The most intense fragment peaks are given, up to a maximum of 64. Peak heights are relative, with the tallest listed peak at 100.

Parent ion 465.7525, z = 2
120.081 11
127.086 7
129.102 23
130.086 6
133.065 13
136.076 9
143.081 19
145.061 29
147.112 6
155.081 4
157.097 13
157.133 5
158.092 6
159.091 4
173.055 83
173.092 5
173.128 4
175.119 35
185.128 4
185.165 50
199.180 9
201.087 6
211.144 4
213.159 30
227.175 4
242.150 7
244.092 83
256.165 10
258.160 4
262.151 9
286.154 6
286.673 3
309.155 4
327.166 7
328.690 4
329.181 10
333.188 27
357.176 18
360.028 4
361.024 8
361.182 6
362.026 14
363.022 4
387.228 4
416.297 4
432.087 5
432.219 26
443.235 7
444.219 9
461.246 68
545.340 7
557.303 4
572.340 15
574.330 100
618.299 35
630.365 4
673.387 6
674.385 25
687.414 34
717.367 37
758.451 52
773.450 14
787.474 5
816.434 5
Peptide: [Carbamyl]-EALLQASR - highly likely
Modifications: carbamylation on the N-terminus
Molecular formula: C38H67N13O14
Cleavages seen: 7 of 7
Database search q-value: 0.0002
Source protein: Moesin (MSN, P26038)
Protein positions: 401-408
Species: Homo sapiens
Neutral mass: 929.490 Da
Residues whose order the peaks leave open: none
Marked peaks:
  145.061 a1+
  157.133 internal AL-CO
  158.092 y1-NH3+
  173.055 b1+
  175.119 y1+
  185.128 internal AL
  199.180 internal LL-CO
  227.175 internal LL
  242.150 internal LQ
  244.092 b2+
  262.151 y2+
  329.181 a3+
  333.188 y3+
  357.176 b3+
  443.235 y4-H2O+
  444.219 y4-NH3+
  461.246 y4+
  557.303 y5-NH3+
  574.330 y5+
  687.414 y6+
  758.451 y7+

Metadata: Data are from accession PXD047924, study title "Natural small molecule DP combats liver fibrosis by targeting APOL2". Species of origin: Homo sapiens. Sample conditions: strain: LX-2; material: hepatic stellate cells (live-cell labeling); comparison: 20 µM DP-PT probe versus 20 µM DP-PT probe plus 100 µM DP. Digestion of the proteins employed trypsin. Run on Q Exactive, fragmented with HCD.